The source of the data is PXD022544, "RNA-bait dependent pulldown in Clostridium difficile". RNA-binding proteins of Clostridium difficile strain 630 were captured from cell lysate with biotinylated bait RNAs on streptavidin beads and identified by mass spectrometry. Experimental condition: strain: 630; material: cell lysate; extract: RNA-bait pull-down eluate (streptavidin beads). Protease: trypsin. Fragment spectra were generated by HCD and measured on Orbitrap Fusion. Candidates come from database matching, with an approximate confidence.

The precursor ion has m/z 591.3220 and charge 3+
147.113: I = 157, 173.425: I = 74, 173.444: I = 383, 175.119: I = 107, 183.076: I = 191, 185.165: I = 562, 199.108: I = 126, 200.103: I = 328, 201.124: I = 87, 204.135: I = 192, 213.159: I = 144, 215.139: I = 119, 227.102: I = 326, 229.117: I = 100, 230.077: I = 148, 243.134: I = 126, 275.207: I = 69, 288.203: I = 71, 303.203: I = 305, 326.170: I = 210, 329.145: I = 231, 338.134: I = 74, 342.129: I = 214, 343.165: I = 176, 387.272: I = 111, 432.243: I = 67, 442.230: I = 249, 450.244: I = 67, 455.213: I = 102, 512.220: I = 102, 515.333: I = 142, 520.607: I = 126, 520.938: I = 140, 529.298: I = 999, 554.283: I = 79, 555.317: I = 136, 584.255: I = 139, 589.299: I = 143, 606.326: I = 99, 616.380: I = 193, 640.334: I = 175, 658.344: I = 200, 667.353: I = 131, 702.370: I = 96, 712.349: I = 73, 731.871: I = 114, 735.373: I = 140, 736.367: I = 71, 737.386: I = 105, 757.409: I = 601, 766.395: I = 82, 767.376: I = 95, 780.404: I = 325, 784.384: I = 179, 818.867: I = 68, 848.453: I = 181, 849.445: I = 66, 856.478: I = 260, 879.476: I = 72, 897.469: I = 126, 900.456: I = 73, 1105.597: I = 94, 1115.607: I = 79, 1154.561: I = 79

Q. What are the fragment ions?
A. [(147.11, "y1"), (185.17, "a2"), (213.16, "b2"), (275.21, "y2"), (326.17, "int(VPE)"), (342.13, "int(PED)"), (455.21, "int(PEDL)"), (520.61, "y13 3+"), (520.94, "y13 3+ iso1"), (554.28, "b5"), (584.26, "int(PEDLE)"), (589.30, "y5-NH3"), (606.33, "y5"), (658.34, "y11-H2O 2+"), (667.35, "y11 2+"), (712.35, "int(PEDLEK)"), (731.87, "y12 2+"), (735.37, "y6"), (780.40, "y13 2+"), (848.45, "y7"), (1105.60, "y9")]

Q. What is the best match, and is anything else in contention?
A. LVPEDLEKIEAEMKK (99%)